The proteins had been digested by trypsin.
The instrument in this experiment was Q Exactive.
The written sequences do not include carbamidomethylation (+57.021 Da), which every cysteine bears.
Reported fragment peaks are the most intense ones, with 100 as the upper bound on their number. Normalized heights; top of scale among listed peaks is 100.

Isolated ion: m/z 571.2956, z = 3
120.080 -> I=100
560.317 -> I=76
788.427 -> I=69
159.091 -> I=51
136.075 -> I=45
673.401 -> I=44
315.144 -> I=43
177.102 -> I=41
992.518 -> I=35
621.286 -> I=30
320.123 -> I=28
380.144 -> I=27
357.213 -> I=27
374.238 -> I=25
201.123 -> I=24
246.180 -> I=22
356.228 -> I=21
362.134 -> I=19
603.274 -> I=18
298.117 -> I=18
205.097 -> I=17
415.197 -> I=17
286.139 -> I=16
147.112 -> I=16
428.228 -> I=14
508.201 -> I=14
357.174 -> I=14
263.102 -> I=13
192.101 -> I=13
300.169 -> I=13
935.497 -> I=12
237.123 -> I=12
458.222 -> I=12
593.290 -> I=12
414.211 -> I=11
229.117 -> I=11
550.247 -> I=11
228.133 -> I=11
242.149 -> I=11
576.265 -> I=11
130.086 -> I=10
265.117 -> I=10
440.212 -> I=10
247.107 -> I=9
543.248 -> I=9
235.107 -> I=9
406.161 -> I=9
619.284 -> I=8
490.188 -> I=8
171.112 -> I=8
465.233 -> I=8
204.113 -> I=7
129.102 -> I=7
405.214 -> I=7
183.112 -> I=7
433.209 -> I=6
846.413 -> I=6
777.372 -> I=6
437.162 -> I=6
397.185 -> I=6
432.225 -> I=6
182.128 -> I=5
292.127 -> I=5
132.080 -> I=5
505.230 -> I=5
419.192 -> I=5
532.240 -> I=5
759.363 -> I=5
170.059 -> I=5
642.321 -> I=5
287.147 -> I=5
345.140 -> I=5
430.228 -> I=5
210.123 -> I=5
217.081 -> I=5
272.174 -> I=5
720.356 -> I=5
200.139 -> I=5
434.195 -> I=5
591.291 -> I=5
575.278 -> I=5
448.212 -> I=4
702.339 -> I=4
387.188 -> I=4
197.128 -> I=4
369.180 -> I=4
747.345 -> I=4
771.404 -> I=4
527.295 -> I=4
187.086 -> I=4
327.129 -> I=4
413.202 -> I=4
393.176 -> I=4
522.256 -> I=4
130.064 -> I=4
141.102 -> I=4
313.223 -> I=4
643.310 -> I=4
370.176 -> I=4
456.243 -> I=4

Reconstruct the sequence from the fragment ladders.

The precursor sits at m/z 571.2956 with charge 3+, so the neutral mass is 1710.865 Da.

From the C-terminus, the y series, with water plus one proton (19.018) as its origin:
y1 147.112: +128.094 = K
y2 246.180: +99.068 = V
y3 374.238: +128.058 = Q
y4 560.317: +186.079 = W
y5 673.401: +113.084 = L/I
y6 788.427: +115.026 = D
y7 935.497: +147.070 = F
y8 992.518: +57.021 = G
Interval from the last y ion to the full peptide (MH+): 719.35 = unidentified residues

b ions: N-terminus first, starting mass one proton (1.007):
b2 265.117: +264.110 = a gap that may be T + Y (this step gives no order)
b3 380.144: +115.027 = D
b5 550.247: +170.103 = a gap that may be A + V, or G + L/I (this step gives no order)
b6 621.286: +71.039 = A
b7 720.356: +99.070 = V
b8 777.372: +57.016 = G

Combined: [264.110 Da]D[170.103 Da]AVGFDLWQVK. These steps give only the mass of each gap. L stands for leucine or isoleucine, which have the same mass.

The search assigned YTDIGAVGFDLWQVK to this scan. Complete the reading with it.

Gap 264.110 -> YT (264.111)
Gap 170.103 -> IG (170.106)
Calculated mass 1710.862 Da; observed 1710.865 Da.

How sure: 99%
Peak labels: immonium F (120.080), y1-H2O+ (129.102), y1-NH3+ (130.086), immonium Y (136.075), y1+ (147.112), immonium W (159.091), int IG (171.112), int GF-CO (177.102), int QV-CO (200.139), int DI-CO (201.123), int GF (205.097), int TD (217.081), int QV (228.133), int DI (229.117), int FD-CO (235.107), a2+ (237.123), int IGA (242.149), y2+ (246.180), b2-H2O+ (247.107), int FD (263.102), b2+ (265.117), int LW-CO (272.174), int DIG (286.139), int WQ-CO (287.147), int LW (300.169), int WQ (315.144), int GFD (320.123), y3-H2O+ (356.228), int DIGA (357.174), y3-NH3+ (357.213), b3-H2O+ (362.134), y3+ (374.238), b3+ (380.144), int TDIG (387.188), int WQV (414.211), int DLW (415.197), int VGFD (419.192), int LWQ (428.228), int GFDL (433.209), a5+ (522.256), int LWQV (527.295), b5-H2O+ (532.240), b5+ (550.247), y4+ (560.317), a6+ (593.290), b6-H2O+ (603.274), b6+ (621.286), y5+ (673.401), b7-H2O+ (702.339), b7+ (720.356), b8-H2O+ (759.363), y6-NH3+ (771.404), b8+ (777.372), y6+ (788.427), y7+ (935.497), y8+ (992.518)